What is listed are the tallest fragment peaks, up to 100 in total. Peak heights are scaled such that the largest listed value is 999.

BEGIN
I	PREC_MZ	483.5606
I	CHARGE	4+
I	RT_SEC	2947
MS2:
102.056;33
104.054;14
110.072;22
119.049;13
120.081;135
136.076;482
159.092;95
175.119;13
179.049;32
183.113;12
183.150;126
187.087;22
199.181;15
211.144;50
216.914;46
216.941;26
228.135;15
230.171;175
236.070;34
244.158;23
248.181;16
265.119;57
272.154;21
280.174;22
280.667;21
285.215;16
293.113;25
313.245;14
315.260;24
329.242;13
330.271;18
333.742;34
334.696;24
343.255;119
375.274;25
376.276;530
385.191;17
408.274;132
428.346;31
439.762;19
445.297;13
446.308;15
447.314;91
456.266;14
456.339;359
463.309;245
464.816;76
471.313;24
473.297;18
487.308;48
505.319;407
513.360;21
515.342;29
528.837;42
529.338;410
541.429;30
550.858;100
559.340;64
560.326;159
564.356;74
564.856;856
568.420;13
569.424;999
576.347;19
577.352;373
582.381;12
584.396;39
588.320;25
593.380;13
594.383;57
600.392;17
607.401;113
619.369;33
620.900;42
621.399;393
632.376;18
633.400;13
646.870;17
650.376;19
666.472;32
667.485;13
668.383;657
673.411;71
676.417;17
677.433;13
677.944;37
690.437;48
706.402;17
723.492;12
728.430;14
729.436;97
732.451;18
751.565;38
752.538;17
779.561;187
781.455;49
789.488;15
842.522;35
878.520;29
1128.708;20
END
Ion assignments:
- 376.28: y1
- 463.31: y2
- 577.35: y3
- 690.44: y4
- 343.26: b1
- 408.27: b3++
- 464.82: b4++
- 529.34: b5++
- 1128.71: b6
- 564.86: b6++
- 621.40: b7++
- 677.94: b8++
- 445.30: y2-H2O
- 559.34: y3-H2O
- 560.33: y3-NH3
- 280.17: y3-H2O++
- 280.67: y3-NH3++
- 673.41: y4-NH3
- 315.26: a1
- 102.06: imm(E)
- 230.17: whole tag
Possible sequences:
1. [+229.1629]-LK[+229.1629]DLEALLNSK[+229.1629], 99%
Molecular formula: C79[13C]12H158N17[15N]3O24; Calculated monoisotopic mass: 1930.2071 Da; Precursor mass error: +3.2 ppm; Backbone bonds with an ion: 9 of 10; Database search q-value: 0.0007; Neutral mass: 1930.213 Da; Residues the ladder does not order: K2-D3
Apparently also in the isolation window: [+229.1629]-LIIPIYEK[+229.1629] (3+, m/z 482.98): b2 456.34, y2 505.32, b3 569.42, b4 666.47, y3 668.38, b5 779.56, y5 878.52

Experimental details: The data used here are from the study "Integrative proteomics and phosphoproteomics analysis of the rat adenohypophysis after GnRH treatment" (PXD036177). Sampled organism(s): Rattus norvegicus. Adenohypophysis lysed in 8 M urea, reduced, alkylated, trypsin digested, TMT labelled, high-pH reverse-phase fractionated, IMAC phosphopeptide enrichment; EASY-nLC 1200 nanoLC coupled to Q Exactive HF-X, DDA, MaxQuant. Sample details: material: adenohypophysis; multiplexed conditions: negative control and GnRH (gonadorelin) treated. Proteolysis: trypsin. MS/MS fragmentation: HCD.